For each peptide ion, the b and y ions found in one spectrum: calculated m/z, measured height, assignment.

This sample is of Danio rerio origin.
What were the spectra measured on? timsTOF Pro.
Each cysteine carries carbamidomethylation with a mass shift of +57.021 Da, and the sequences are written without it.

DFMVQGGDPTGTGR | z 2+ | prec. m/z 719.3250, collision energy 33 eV
263.103 395 b2+
390.210 441 y4+
394.143 639 b3+
493.212 279 b4+
588.310 500 y6+
621.270 267 b5+
678.292 279 b6+
703.337 500 y7+
735.313 395 b7+
760.358 430 y8+
817.380 511 y9+
850.340 209 b8+
945.438 999 y10+
1044.507 244 y11+

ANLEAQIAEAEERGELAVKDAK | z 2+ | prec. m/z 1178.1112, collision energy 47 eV
333.177 456 y3+
428.214 271 b4+
461.272 999 y4+
499.251 402 b5+
560.340 489 y5+
627.310 261 b6+
631.377 576 y6+
744.461 565 y7+
811.431 109 b8+
940.473 456 b9+

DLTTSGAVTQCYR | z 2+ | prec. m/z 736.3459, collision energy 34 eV
229.118 913 b2+
330.166 500 b3+
338.182 534 y2+
498.213 861 y3+
518.246 758 b5+
626.271 999 y4+
646.304 190 b7+
727.319 740 y5+
745.373 362 b8+
826.388 999 y6+
897.425 482 y7+
954.446 655 y8+
1041.478 155 y9+
1142.526 327 y10+
1243.574 155 y11+

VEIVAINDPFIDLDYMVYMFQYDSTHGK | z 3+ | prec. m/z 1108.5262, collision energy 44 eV
229.118 566 b2+
341.193 75 y3+
342.202 999 b3+
441.271 83 b4+
512.308 658 b5+
529.273 316 y5+
607.269 183 y10++
625.392 258 b6+
644.300 316 y6+
738.335 500 y12++
739.435 283 b7+
807.363 158 y7+
854.462 183 b8+
1056.956 241 y17++
1098.583 92 b10+
1113.498 241 y18++
1211.667 225 b11+
1213.531 391 y10+
1235.558 200 y20++
1293.072 266 y21++
1350.093 300 y22++
1406.635 83 y23++
1442.154 341 y24++
1491.688 158 y25++

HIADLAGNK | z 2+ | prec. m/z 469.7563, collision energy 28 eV
251.150 500 b2+
261.156 613 y2+
318.177 310 y3+
322.187 220 b3+
389.214 416 y4+
437.214 303 b4+
502.298 340 y5+
550.298 553 b5+
617.325 348 y6+
621.336 83 b6+
678.357 83 b7+
688.362 999 y7+
792.400 250 b8+
801.446 401 y8+